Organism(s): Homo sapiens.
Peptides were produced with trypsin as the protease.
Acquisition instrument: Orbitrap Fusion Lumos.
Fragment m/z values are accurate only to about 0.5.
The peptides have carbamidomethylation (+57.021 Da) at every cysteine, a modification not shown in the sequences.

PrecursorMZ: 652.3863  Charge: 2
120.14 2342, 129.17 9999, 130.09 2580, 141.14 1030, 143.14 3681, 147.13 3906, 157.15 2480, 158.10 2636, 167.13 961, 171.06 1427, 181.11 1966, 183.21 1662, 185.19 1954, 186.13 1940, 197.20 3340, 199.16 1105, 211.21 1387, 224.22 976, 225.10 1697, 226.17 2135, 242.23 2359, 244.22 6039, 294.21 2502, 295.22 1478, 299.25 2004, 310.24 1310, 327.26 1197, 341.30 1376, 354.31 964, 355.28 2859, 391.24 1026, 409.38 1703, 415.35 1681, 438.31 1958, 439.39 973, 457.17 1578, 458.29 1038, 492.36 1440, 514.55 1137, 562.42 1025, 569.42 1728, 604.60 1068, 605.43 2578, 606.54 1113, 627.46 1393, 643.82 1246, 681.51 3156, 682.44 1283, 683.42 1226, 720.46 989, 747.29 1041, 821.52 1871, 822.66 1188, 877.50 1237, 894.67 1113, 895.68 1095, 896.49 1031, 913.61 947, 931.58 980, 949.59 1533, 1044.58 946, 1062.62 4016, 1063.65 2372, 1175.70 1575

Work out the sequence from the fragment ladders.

The precursor ion (m/z 652.3863, charge 2+) has a neutral mass of 1302.758 Da.

y ladder, starting at 19.018 for water plus a proton, read from the C-terminus:
y1 147.13: +128.11 = K/Q
y3 391.24: +244.11 = perhaps D + E, or F + P, or L/I + M, or M(+15.99) + P (order unknown)
y4 492.36: +101.12 = T
y5 605.43: +113.07 = L/I
y6 720.46: +115.03 = D
y7 821.52: +101.06 = T
y8 949.59: +128.07 = K/Q
y9 1062.62: +113.03 = L/I
y10 1175.70: +113.08 = L/I
Last y ion to whole peptide (MH+): 128.07 = K/Q

b ladder, starting at 1.007 for a proton, read from the N-terminus:
b2 242.23: +241.22 = perhaps K/Q + L/I (order unknown)
b3 355.28: +113.05 = L/I
b(n) 913.61: +558.33 = a gap, left open
b(n) 1044.58: +130.97 = M
Step from the last b ion to MH+ less water: 241.17 = perhaps K/Q + L/I (order unknown)

From b 1044.58, y 147.13 and the neutral mass: 113.06 = L/I

We match the spectrum to KIIQTDLTMLK, calculated mass 1302.758 Da. Note that the steps do not separate L from I or K from Q.

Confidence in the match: 0.99
Marked peaks: 129.17 -> y1-H2O | 147.13 -> y1 | 224.22 -> b2-H2O | 225.10 -> b2-NH3 | 242.23 -> b2 | 327.26 -> a3 | 355.28 -> b3 | 391.24 -> y3 | 492.36 -> y4 | 605.43 -> y5 | 606.54 -> y5 isotope | 681.51 -> b6-H2O | 720.46 -> y6 | 821.52 -> y7 | 822.66 -> y7 isotope | 913.61 -> b8 | 949.59 -> y8 | 1044.58 -> b9 | 1062.62 -> y9 | 1063.65 -> y9 isotope | 1175.70 -> y10